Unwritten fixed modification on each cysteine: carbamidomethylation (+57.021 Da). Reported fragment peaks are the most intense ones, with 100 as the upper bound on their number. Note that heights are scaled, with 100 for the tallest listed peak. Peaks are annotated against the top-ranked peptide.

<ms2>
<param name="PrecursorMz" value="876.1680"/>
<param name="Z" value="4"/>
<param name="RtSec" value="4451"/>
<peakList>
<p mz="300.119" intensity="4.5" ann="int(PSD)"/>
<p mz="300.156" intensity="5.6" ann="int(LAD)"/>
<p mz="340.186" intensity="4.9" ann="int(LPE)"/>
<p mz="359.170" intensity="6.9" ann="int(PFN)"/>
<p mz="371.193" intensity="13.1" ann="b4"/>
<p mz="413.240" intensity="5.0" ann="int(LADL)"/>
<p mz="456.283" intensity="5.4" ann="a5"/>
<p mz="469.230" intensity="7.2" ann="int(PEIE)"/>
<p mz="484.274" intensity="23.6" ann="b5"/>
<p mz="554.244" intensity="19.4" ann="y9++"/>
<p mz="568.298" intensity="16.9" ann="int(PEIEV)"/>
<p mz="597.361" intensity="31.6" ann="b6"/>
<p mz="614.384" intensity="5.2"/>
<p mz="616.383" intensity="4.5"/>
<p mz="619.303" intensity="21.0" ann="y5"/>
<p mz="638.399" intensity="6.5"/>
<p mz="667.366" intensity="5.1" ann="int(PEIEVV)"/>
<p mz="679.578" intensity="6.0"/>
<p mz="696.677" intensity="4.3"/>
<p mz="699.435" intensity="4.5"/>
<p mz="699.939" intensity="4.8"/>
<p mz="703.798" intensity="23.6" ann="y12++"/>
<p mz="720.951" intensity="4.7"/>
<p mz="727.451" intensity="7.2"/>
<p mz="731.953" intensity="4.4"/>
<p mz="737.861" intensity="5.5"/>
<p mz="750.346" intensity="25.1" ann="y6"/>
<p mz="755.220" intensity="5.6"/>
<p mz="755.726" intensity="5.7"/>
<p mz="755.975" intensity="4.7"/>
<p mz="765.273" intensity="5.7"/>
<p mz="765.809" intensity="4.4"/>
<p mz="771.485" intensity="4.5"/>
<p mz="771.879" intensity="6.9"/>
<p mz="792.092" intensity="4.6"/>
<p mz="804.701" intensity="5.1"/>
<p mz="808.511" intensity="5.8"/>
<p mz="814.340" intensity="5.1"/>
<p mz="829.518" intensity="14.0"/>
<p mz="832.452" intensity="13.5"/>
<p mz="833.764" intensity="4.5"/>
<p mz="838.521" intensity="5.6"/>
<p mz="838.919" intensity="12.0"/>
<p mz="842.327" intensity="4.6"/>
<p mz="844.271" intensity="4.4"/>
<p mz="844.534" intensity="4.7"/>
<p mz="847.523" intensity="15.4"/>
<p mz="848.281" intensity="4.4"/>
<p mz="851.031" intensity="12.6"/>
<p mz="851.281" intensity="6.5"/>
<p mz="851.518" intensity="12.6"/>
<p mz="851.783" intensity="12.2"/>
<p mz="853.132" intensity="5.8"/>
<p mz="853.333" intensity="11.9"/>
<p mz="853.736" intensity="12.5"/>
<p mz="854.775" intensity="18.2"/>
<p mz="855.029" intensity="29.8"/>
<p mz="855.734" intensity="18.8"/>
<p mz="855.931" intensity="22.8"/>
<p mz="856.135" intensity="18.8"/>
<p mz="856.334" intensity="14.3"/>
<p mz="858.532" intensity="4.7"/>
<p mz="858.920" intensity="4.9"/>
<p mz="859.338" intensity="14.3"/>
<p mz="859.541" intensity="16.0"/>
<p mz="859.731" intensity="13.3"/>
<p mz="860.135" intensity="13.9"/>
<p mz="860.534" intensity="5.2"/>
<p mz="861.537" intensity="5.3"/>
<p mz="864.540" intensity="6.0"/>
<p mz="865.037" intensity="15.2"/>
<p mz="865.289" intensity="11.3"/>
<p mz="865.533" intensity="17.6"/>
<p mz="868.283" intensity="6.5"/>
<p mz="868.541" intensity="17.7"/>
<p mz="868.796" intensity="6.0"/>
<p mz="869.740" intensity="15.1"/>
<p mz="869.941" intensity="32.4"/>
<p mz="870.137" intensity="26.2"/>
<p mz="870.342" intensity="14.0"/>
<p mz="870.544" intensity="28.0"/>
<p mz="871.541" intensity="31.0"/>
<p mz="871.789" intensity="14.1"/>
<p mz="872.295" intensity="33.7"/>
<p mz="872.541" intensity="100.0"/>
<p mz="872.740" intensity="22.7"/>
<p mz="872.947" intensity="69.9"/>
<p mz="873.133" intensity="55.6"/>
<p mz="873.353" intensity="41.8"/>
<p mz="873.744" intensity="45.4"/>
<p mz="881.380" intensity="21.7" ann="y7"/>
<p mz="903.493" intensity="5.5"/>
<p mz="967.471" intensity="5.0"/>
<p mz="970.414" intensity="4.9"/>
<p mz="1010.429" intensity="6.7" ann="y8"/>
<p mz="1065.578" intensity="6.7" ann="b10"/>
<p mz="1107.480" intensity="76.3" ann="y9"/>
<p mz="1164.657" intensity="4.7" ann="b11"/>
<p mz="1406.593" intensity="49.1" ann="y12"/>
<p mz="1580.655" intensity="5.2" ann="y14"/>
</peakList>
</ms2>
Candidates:
- ALADLLPEIEVVANDPFNSSPSDPEMMSEEVR (very likely)
Modifications: none; Elemental formula: C150H237N37O55S2; Mass error: +2.9 ppm; Share of listed intensity explained: 26%; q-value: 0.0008; Protein match: Magnesium-chelatase subunit ChlI (chlI, P51634); Position in protein: 59-90; Organism: Synechocystis sp.; Residues the ladder does not order: A1-D4, P7-E10, V12-N18, P21-D23, S28-R32

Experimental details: Material from Synechocystis sp. PCC 6803 substr. GT-I was analysed. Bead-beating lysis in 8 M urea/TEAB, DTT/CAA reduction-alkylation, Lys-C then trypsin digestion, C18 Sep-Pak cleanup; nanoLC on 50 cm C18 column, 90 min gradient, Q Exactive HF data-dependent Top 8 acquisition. Experimental condition: strain: PCC 6803 substrain GT-I; material: cells; medium: BG-11; setting: turbidostat photobioreactor, artificial day-night light regime, 7% CO2. Enzyme: trypsin. The fragmentation method was HCD, and the measurements were made on Q Exactive HF.